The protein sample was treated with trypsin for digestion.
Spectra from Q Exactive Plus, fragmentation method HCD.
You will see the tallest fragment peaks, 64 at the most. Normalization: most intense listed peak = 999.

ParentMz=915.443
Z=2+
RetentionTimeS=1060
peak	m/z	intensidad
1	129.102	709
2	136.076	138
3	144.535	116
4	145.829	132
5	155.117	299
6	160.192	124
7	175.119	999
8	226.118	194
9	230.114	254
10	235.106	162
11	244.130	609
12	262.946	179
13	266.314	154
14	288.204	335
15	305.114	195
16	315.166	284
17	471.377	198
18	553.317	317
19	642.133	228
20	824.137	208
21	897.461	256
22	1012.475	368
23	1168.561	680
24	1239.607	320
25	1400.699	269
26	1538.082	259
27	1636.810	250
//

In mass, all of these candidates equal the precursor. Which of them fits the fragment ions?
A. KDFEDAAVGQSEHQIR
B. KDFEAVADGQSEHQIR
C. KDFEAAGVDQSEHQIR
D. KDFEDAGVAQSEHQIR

The answer is C, KDFEAAGVDQSEHQIR. Matched b and y fragment ions: 5 for A, 6 for B, 8 for C and 5 for D.

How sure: 99%
Peak assignments:
175.119,y1
226.118,b2-18
244.130,b2
288.204,y2
553.317,y4
897.461,y7
1012.475,y8
1168.561,y10
1239.607,y11